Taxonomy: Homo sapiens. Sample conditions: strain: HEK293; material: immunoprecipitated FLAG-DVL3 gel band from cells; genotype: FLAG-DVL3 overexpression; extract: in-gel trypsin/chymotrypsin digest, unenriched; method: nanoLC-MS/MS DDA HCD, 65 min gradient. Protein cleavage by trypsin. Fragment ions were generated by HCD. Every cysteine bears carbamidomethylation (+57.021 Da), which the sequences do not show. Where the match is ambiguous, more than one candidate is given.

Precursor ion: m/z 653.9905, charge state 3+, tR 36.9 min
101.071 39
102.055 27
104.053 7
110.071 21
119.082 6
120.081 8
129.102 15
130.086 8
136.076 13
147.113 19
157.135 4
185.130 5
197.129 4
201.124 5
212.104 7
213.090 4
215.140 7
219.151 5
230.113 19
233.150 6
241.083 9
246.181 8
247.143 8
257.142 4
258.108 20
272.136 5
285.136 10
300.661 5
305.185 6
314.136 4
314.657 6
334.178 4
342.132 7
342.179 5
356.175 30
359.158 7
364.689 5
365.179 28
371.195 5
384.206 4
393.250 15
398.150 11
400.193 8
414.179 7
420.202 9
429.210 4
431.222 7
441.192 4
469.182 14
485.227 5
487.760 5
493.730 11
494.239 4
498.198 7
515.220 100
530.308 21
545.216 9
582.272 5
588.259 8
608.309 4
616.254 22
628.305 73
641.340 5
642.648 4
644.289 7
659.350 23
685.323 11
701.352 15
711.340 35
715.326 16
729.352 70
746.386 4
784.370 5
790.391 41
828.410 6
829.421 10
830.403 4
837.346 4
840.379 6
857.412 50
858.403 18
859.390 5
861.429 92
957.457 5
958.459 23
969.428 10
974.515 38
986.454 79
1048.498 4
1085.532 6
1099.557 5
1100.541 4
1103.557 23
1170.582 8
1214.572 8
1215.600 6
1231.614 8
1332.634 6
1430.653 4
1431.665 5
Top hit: RDQDLTQEIAMEHFVK
Estimated probability: 0.99
Chemical formula: C84H134N24O28S; Precursor mass error: -1.2 ppm; Neutral mass: 1958.950 Da; Specificity: one end was not made by the enzyme; Stretches of unproven order: R1-D2
Identified fragments:
  101.071 Q immonium
  102.055 E immonium
  104.053 M immonium
  110.071 H immonium
  120.081 F immonium
  129.102 y1-18
  130.086 y1-17
  147.113 y1
  157.135 int(IA-28)
  185.130 int(IA)
  197.129 y3(2+)
  212.104 int(TQ-18)
  215.140 int(LT)
  219.151 int(FV-28)
  230.113 int(TQ)
  246.181 y2
  247.143 int(FV)
  257.142 y4-17(2+)
  258.108 int(QE)
  272.136 b2
  285.136 int(HF)
  314.657 b5(2+)
  356.175 b6-18(2+)
  359.158 int(TQE)
  365.179 b6(2+)
  371.195 int(QEI)
  384.206 int(HFV)
  393.250 y3
  398.150 int(MEH)
  400.193 b3
  414.179 int(EHF)
  420.202 b7-18(2+)
  429.210 b7(2+)
  431.222 y7(2+)
  487.760 y8(2+)
  493.730 b8(2+)
  498.198 b4-17
  515.220 b4
  530.308 y4
  545.216 int(MEHF)
  628.305 b5
  641.340 y5-18
  659.350 y5
  711.340 b6-18
  729.352 b6
  784.370 b13(2+)
  790.391 y6
  829.421 a7
  840.379 b7-17
  857.412 b7
  861.429 y7
  958.459 a8
  969.428 b8-17
  974.515 y8
  986.454 b8
  1103.557 y9
  1170.582 b10
  1231.614 y10
  1430.653 b12
  1431.665 b12 13C